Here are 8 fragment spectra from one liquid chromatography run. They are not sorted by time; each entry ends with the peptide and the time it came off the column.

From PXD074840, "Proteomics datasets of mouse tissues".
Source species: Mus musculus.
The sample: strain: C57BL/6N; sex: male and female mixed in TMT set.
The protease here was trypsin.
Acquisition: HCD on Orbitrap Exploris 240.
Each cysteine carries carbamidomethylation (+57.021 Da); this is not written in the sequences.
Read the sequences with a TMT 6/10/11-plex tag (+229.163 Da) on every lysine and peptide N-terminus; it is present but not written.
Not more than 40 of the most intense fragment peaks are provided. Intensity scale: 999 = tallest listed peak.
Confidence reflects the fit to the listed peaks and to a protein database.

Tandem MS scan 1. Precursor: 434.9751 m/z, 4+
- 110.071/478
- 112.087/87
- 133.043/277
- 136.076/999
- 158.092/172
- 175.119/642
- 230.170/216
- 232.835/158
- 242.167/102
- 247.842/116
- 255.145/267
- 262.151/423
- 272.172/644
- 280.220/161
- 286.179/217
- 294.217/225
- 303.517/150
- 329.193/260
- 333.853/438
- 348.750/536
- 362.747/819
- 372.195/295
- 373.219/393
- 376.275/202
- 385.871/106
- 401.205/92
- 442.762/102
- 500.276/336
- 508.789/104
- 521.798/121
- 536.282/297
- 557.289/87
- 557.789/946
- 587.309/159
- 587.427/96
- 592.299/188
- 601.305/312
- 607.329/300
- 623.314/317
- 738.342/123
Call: KHCDDSYTPR
Estimated probability: 99%
Peaks accounted for:
- 110.071/478 (imm H)
- 112.087/87 (imm R-NH3)
- 133.043/277 (imm C(cam))
- 136.076/999 (imm Y)
- 158.092/172 (y1-NH3)
- 175.119/642 (y1)
- 230.170/216 (tag ion)
- 232.835/158 (?)
- 242.167/102 (b2(3+))
- 247.842/116 (?)
- 255.145/267 (y2-NH3)
- 262.151/423 (?)
- 272.172/644 (y2)
- 280.220/161 (?)
- 286.179/217 (?)
- 294.217/225 (b1(2+))
- 303.517/150 (?)
- 329.193/260 (?)
- 333.853/438 (b4(3+))
- 348.750/536 (?)
- 362.747/819 (b2(2+))
- 372.195/295 (b5(3+))
- 373.219/393 (y3)
- 376.275/202 (?)
- 385.871/106 (?)
- 401.205/92 (b6(3+))
- 442.762/102 (b3(2+))
- 500.276/336 (b4(2+))
- 508.789/104 (?)
- 521.798/121 (?)
- 536.282/297 (y4)
- 557.289/87 (?)
- 557.789/946 (b5(2+))
- 587.309/159 (?)
- 587.427/96 (b1)
- 592.299/188 (b6-H2O(2+))
- 601.305/312 (b6(2+))
- 607.329/300 (?)
- 623.314/317 (y5)
- 738.342/123 (y6)
Elution time: 18.1 minutes

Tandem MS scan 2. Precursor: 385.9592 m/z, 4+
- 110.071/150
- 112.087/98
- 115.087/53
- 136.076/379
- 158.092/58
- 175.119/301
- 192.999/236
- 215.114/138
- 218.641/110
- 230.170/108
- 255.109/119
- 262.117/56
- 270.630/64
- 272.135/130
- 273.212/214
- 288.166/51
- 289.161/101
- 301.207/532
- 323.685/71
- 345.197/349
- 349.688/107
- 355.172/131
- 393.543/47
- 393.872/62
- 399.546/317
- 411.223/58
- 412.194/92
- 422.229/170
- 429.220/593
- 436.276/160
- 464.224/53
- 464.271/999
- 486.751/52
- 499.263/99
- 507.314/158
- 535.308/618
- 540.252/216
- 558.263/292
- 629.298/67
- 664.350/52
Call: DLRNDEHTRR
Estimated probability: 99%
Peaks accounted for:
- 110.071/150 (imm H)
- 112.087/98 (imm R-NH3)
- 115.087/53 (?)
- 136.076/379 (?)
- 158.092/58 (y1-NH3)
- 175.119/301 (y1)
- 192.999/236 (?)
- 215.114/138 (?)
- 218.641/110 (?)
- 230.170/108 (tag ion)
- 255.109/119 (?)
- 262.117/56 (?)
- 270.630/64 (?)
- 272.135/130 (?)
- 273.212/214 (?)
- 288.166/51 (?)
- 289.161/101 (?)
- 301.207/532 (?)
- 323.685/71 (?)
- 345.197/349 (b1)
- 349.688/107 (y5(2+))
- 355.172/131 (?)
- 393.543/47 (?)
- 393.872/62 (?)
- 399.546/317 (y9(3+))
- 411.223/58 (?)
- 412.194/92 (?)
- 422.229/170 (b5(2+))
- 429.220/593 (?)
- 436.276/160 (?)
- 464.224/53 (y7(2+))
- 464.271/999 (?)
- 486.751/52 (b6(2+))
- 499.263/99 (int LRND)
- 507.314/158 (?)
- 535.308/618 (?)
- 540.252/216 (?)
- 558.263/292 (?)
- 629.298/67 (?)
- 664.350/52 (?)
Elution time: 11.3 minutes

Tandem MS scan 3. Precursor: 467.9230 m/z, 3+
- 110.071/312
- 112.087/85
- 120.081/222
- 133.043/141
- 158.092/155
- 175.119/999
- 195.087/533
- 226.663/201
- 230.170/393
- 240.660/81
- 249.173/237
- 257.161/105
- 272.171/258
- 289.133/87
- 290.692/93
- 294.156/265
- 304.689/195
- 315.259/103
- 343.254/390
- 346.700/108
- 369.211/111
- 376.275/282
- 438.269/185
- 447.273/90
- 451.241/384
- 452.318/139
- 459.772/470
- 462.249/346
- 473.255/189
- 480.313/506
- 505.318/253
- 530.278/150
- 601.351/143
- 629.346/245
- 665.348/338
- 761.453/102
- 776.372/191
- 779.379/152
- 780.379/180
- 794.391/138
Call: LHQECEK
Estimated probability: 99%
Peaks accounted for:
- 110.071/312 (imm H)
- 112.087/85 (?)
- 120.081/222 (?)
- 133.043/141 (imm C(cam))
- 158.092/155 (?)
- 175.119/999 (?)
- 195.087/533 (?)
- 226.663/201 (?)
- 230.170/393 (tag ion)
- 240.660/81 (b2(2+))
- 249.173/237 (?)
- 257.161/105 (?)
- 272.171/258 (?)
- 289.133/87 (?)
- 290.692/93 (?)
- 294.156/265 (?)
- 304.689/195 (b3(2+))
- 315.259/103 (a1)
- 343.254/390 (b1)
- 346.700/108 (?)
- 369.211/111 (b4(2+))
- 376.275/282 (y1)
- 438.269/185 (?)
- 447.273/90 (?)
- 451.241/384 (?)
- 452.318/139 (a2)
- 459.772/470 (?)
- 462.249/346 (parent-NH3(3+))
- 473.255/189 (?)
- 480.313/506 (b2)
- 505.318/253 (y2)
- 530.278/150 (?)
- 601.351/143 (?)
- 629.346/245 (?)
- 665.348/338 (y3)
- 761.453/102 (?)
- 776.372/191 (?)
- 779.379/152 (?)
- 780.379/180 (?)
- 794.391/138 (y4)
Elution time: 21.1 minutes

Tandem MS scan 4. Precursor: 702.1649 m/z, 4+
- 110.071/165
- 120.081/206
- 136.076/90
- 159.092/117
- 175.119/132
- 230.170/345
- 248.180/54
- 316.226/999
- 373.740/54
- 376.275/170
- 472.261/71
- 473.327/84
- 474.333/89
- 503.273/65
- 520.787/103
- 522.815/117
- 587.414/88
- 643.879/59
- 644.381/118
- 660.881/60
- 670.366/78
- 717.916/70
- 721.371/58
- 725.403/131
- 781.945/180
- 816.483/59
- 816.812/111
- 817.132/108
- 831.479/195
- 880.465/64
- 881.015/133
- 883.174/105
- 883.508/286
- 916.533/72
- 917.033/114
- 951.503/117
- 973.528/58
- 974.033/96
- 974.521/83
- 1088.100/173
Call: ESQFLKEELVVAVEDVRK
Estimated probability: 99%
Peaks accounted for:
- 110.071/165 (?)
- 120.081/206 (imm F)
- 136.076/90 (?)
- 159.092/117 (?)
- 175.119/132 (?)
- 230.170/345 (tag ion)
- 248.180/54 (?)
- 316.226/999 (y3(2+))
- 373.740/54 (y4(2+))
- 376.275/170 (y1)
- 472.261/71 (?)
- 473.327/84 (?)
- 474.333/89 (?)
- 503.273/65 (?)
- 520.787/103 (?)
- 522.815/117 (?)
- 587.414/88 (?)
- 643.879/59 (?)
- 644.381/118 (?)
- 660.881/60 (b7(2+))
- 670.366/78 (?)
- 717.916/70 (?)
- 721.371/58 (b4)
- 725.403/131 (b8(2+))
- 781.945/180 (b9(2+))
- 816.483/59 (y17(3+))
- 816.812/111 (y17(3+) M+1)
- 817.132/108 (?)
- 831.479/195 (b10(2+))
- 880.465/64 (?)
- 881.015/133 (b11(2+))
- 883.174/105 (?)
- 883.508/286 (?)
- 916.533/72 (b12(2+))
- 917.033/114 (b12(2+) M+1)
- 951.503/117 (?)
- 973.528/58 (?)
- 974.033/96 (?)
- 974.521/83 (?)
- 1088.100/173 (b15(2+))
Elution time: 70.0 minutes

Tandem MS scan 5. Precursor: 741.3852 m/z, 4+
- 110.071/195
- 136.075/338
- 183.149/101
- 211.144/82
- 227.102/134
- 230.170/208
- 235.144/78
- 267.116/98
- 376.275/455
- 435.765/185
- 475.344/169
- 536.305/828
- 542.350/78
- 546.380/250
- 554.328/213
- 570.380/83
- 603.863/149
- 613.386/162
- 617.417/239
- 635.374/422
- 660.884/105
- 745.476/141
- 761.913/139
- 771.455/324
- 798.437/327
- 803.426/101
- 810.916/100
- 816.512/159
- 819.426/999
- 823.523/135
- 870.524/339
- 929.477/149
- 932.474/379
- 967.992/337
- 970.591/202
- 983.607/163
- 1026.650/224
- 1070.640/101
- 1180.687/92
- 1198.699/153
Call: VVNAPIFHVNSDDPEAVMYVCK
Estimated probability: 99%
Peaks accounted for:
- 110.071/195 (imm H)
- 136.075/338 (imm Y)
- 183.149/101 (int PI-CO)
- 211.144/82 (int PI)
- 227.102/134 (int PE)
- 230.170/208 (tag ion)
- 235.144/78 (?)
- 267.116/98 (?)
- 376.275/455 (y1)
- 435.765/185 (?)
- 475.344/169 (?)
- 536.305/828 (y2)
- 542.350/78 (b3)
- 546.380/250 (?)
- 554.328/213 (b8(2+))
- 570.380/83 (?)
- 603.863/149 (b9(2+))
- 613.386/162 (b4)
- 617.417/239 (?)
- 635.374/422 (y3)
- 660.884/105 (b10(2+))
- 745.476/141 (?)
- 761.913/139 (b12(2+))
- 771.455/324 (?)
- 798.437/327 (y4)
- 803.426/101 (?)
- 810.916/100 (b13-NH3(2+))
- 816.512/159 (?)
- 819.426/999 (b13(2+))
- 823.523/135 (b6)
- 870.524/339 (?)
- 929.477/149 (y5)
- 932.474/379 (b15(2+))
- 967.992/337 (b16(2+))
- 970.591/202 (b7)
- 983.607/163 (?)
- 1026.650/224 (?)
- 1070.640/101 (?)
- 1180.687/92 (?)
- 1198.699/153 (?)
Apparently also in the isolation window: LQVSNVLSQPLAQAAVK (3+), giving 475.344 (y2); 546.380 (y3); 570.380 (b3); 617.417 (y4); 745.476 (y5); 771.455 (b5); 816.512 (y6); 870.524 (b6); 983.607 (b7); 1026.650 (y8); 1070.640 (b8); 1198.699 (b9)
Elution time: 63.4 minutes

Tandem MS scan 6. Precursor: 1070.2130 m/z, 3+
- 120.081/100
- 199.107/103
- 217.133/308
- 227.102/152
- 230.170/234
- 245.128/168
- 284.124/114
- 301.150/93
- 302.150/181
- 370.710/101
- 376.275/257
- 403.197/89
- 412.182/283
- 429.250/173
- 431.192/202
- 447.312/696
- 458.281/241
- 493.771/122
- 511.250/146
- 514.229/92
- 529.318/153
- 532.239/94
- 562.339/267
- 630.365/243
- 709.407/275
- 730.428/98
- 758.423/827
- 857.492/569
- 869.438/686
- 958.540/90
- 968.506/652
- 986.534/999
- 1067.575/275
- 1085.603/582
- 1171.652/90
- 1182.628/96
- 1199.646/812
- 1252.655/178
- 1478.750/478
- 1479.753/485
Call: IDATQVEVNPFGETPEGQVVCFDAK
Estimated probability: 99%
Peaks accounted for:
- 120.081/100 (imm F)
- 199.107/103 (int TP)
- 217.133/308 (int PF-CO)
- 227.102/152 (int PE)
- 230.170/234 (tag ion)
- 245.128/168 (int PF)
- 284.124/114 (int PEG)
- 301.150/93 (int ATQ)
- 302.150/181 (int PFG)
- 370.710/101 (?)
- 376.275/257 (y1)
- 403.197/89 (?)
- 412.182/283 (int PEGQ)
- 429.250/173 (?)
- 431.192/202 (int PFGE)
- 447.312/696 (y2)
- 458.281/241 (b2)
- 493.771/122 (?)
- 511.250/146 (int PEGQV)
- 514.229/92 (?)
- 529.318/153 (b3)
- 532.239/94 (int PFGET)
- 562.339/267 (y3)
- 630.365/243 (b4)
- 709.407/275 (y4)
- 730.428/98 (a5)
- 758.423/827 (b5)
- 857.492/569 (b6)
- 869.438/686 (y5)
- 958.540/90 (a7)
- 968.506/652 (y6)
- 986.534/999 (b7)
- 1067.575/275 (y7)
- 1085.603/582 (b8)
- 1171.652/90 (a9)
- 1182.628/96 (b9-NH3)
- 1199.646/812 (b9)
- 1252.655/178 (y9)
- 1478.750/478 (y11)
- 1479.753/485 (y11 M+1)
Elution time: 66.7 minutes

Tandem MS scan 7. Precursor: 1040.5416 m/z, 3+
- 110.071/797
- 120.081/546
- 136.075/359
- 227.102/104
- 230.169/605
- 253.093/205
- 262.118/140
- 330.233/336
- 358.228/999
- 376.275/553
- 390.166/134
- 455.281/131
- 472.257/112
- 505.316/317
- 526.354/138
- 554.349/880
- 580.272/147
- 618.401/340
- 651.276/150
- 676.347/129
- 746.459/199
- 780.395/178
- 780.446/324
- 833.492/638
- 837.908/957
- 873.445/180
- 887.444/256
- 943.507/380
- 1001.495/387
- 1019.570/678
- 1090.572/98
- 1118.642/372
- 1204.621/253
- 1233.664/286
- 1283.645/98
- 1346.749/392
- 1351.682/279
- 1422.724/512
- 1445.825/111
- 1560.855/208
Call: QPVPEYFNFAHDVLDVWSQLEK
Estimated probability: 99%
Peaks accounted for:
- 110.071/797 (imm H)
- 120.081/546 (imm F)
- 136.075/359 (imm Y)
- 227.102/104 (int PE)
- 230.169/605 (tag ion)
- 253.093/205 (int HD)
- 262.118/140 (int FN)
- 330.233/336 (a1)
- 358.228/999 (b1)
- 376.275/553 (y1)
- 390.166/134 (int PEY)
- 455.281/131 (b2)
- 472.257/112 (?)
- 505.316/317 (y2)
- 526.354/138 (a3)
- 554.349/880 (b3)
- 580.272/147 (?)
- 618.401/340 (y3)
- 651.276/150 (int PEYFN)
- 676.347/129 (?)
- 746.459/199 (y4)
- 780.395/178 (b11(2+))
- 780.446/324 (b5)
- 833.492/638 (y5)
- 837.908/957 (b12(2+))
- 873.445/180 (?)
- 887.444/256 (b13(2+))
- 943.507/380 (b6)
- 1001.495/387 (b15(2+))
- 1019.570/678 (y6)
- 1090.572/98 (b7)
- 1118.642/372 (y7)
- 1204.621/253 (b8)
- 1233.664/286 (y8)
- 1283.645/98 (y19(2+))
- 1346.749/392 (y9)
- 1351.682/279 (b9)
- 1422.724/512 (b10)
- 1445.825/111 (y10)
- 1560.855/208 (y11)
Elution time: 93.4 minutes

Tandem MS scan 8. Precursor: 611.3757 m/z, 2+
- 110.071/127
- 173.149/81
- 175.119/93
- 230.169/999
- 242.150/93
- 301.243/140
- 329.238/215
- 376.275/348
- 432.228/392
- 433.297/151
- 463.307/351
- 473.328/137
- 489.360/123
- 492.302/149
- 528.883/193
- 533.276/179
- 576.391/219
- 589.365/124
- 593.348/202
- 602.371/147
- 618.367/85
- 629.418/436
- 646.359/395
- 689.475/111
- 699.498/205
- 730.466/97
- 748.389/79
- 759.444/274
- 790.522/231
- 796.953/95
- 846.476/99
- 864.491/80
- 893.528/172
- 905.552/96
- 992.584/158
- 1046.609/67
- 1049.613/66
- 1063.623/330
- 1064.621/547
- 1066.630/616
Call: SDTLISK
Estimated probability: 99%
Peaks accounted for:
- 110.071/127 (?)
- 173.149/81 (?)
- 175.119/93 (?)
- 230.169/999 (tag ion)
- 242.150/93 (?)
- 301.243/140 (?)
- 329.238/215 (?)
- 376.275/348 (y1)
- 432.228/392 (b2)
- 433.297/151 (?)
- 463.307/351 (y2)
- 473.328/137 (?)
- 489.360/123 (?)
- 492.302/149 (?)
- 528.883/193 (?)
- 533.276/179 (b3)
- 576.391/219 (y3)
- 589.365/124 (?)
- 593.348/202 (?)
- 602.371/147 (parent-H2O(2+))
- 618.367/85 (a4)
- 629.418/436 (?)
- 646.359/395 (b4)
- 689.475/111 (y4)
- 699.498/205 (?)
- 730.466/97 (?)
- 748.389/79 (?)
- 759.444/274 (b5)
- 790.522/231 (y5)
- 796.953/95 (?)
- 846.476/99 (b6)
- 864.491/80 (?)
- 893.528/172 (?)
- 905.552/96 (y6)
- 992.584/158 (?)
- 1046.609/67 (?)
- 1049.613/66 (?)
- 1063.623/330 (?)
- 1064.621/547 (?)
- 1066.630/616 (?)
Elution time: 37.6 minutes